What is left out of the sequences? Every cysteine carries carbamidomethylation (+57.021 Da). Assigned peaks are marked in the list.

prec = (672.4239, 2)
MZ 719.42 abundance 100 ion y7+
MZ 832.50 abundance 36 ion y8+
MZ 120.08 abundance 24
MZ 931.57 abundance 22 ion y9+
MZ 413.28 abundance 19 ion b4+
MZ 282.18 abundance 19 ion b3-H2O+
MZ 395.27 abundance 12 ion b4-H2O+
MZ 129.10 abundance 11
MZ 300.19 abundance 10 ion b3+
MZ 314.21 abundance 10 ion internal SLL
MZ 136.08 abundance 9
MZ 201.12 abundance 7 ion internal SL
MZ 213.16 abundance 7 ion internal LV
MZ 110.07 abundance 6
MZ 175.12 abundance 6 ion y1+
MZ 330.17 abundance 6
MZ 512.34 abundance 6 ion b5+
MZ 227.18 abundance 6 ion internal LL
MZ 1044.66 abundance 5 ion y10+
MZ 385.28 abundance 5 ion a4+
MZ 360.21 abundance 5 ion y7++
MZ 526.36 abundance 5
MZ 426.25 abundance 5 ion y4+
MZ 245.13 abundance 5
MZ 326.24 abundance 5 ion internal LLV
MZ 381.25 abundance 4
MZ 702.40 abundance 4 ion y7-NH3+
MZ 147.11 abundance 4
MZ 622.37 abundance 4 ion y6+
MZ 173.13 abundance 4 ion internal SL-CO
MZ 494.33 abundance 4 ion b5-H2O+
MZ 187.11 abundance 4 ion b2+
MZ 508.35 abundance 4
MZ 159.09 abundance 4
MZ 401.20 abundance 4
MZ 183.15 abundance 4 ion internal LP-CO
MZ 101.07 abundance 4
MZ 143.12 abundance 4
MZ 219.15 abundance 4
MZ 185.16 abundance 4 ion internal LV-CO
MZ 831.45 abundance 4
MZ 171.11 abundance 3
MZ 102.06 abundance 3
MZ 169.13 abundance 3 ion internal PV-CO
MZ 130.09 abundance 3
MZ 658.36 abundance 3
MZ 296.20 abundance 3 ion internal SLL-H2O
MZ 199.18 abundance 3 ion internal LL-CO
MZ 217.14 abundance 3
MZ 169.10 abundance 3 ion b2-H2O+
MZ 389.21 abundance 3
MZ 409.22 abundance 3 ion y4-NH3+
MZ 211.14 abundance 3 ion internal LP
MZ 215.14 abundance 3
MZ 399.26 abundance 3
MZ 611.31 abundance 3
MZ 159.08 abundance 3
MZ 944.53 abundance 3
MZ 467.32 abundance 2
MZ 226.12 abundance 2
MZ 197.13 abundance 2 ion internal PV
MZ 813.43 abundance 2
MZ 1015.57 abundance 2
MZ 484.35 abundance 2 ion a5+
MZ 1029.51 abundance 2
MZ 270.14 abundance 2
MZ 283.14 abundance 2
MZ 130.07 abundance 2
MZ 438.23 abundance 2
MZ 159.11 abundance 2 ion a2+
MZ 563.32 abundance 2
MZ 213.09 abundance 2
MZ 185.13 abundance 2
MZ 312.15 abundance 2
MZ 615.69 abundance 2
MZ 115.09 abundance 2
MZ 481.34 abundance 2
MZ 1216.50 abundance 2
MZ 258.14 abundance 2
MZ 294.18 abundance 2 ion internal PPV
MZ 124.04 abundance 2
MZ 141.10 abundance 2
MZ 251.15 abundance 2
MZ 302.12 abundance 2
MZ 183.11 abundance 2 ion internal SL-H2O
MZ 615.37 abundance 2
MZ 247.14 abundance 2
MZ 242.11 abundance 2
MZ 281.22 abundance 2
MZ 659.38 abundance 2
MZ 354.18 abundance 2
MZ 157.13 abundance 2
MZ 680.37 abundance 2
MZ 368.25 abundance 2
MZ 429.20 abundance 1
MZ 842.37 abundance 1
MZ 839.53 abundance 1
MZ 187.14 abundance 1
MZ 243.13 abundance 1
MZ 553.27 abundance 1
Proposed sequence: VSLLVLPPVPGPR
Confidence: 99%
Formula: C64H110N16O15
Backbone bonds with an ion: 8 of 12
Protein: Trem-like transcript 1 protein (Treml1, Q8K558)
Position in protein: 119-131
Species: Mus musculus
Measured neutral mass: 1342.833 Da
Order not shown by the fragments: V1-S2, P8-V9, P10-P12

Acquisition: The sample was obtained from Mus musculus. Sample conditions: genotype: wild type; material: lung; extract: integral membrane fraction (carbonate-extracted); time: adult. Digestion enzyme: trypsin.